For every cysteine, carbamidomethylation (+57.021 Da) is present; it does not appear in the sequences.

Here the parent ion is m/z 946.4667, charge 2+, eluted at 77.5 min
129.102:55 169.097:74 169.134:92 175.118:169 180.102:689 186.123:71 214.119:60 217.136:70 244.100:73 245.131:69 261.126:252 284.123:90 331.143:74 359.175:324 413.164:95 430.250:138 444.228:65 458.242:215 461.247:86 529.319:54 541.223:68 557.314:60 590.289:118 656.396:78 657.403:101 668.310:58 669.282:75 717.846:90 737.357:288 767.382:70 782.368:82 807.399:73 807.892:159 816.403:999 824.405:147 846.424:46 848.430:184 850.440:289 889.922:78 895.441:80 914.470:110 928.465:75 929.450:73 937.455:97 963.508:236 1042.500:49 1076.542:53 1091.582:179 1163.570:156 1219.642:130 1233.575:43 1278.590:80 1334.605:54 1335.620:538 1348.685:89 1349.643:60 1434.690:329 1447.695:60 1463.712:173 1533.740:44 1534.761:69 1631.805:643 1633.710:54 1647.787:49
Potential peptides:
* LMNVVGDSIDGMKELDR [fairly high]
Mods: none | Formula: C78H134N22O28S2 | Calculated monoisotopic mass: 1890.9179 Da | Precursor error: +0.5 ppm | Intensity explained: 35% | Cleavages seen: 10 of 16
Marked peaks: y1 (175.118); y7 (848.430); y9 (1076.542); y10 (1163.570); y11 (1278.590); y12 (1335.620); y12(2+) (668.310); y13 (1434.690); y13(2+) (717.846); y14 (1533.740); y14(2+) (767.382); y15 (1647.787); y15(2+) (824.405); y16(2+) (889.922); b2 (245.131); b3 (359.175); b4 (458.242); b5 (557.314); a2 (217.136); a4 (430.250); a5 (529.319); precursor-18(2+) (937.455); internal-NV-28 (186.123); internal-NV (214.119); internal-MNVV (444.228)

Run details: The protease here was trypsin. Peptides were fragmented with HCD and the spectra were recorded on Orbitrap Exploris 480.